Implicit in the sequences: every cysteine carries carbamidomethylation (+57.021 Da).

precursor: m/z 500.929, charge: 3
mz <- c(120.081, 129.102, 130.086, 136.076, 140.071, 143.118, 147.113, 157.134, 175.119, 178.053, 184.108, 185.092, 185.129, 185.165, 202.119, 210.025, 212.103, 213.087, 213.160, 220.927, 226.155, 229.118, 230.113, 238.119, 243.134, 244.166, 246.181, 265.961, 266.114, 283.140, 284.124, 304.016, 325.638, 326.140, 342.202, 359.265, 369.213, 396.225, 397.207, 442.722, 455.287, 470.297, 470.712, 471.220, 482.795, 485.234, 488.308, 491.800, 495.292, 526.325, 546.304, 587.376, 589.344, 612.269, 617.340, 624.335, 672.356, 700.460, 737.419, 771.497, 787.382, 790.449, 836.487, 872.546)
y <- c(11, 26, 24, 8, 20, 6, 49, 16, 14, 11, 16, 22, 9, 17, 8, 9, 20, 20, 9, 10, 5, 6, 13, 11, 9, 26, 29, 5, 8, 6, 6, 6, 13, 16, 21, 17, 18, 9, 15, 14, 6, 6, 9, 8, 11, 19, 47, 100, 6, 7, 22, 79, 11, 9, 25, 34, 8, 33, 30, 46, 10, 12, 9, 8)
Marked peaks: 147.11 [y1 +K], 244.17 [y2 +P], 672.36 [y6], 787.38 [y7 +D], 442.72 [y8++ +P], 546.30 [b4], 617.34 [b5 +A], 129.10 [y1-H2O], 130.09 [y1-NH3], 226.16 [y2-H2O], 589.34 [a5], 120.08 [imm. F]
Sequence: FRLEAPDADELPK, probability 99%
PTMs: none
Elemental formula: C67H105N17O22
Backbone bonds with an ion: 6 of 12
Species: Homo sapiens
Neutral mass: 1499.765 Da
Order not fixed by the main ion series: F1-E4, A8-L11

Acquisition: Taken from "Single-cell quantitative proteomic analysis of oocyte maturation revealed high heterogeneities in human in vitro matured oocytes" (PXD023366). Organism(s): Homo sapiens. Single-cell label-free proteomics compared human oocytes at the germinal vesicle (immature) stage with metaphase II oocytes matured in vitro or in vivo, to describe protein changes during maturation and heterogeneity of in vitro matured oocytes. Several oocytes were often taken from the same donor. The sample: material: oocyte (single cell); time: germinal vesicle stage; treatment: none (immature). The digestion used trypsin. The peptide ions were fragmented by HCD; the mass spectrometer was Q Exactive HF.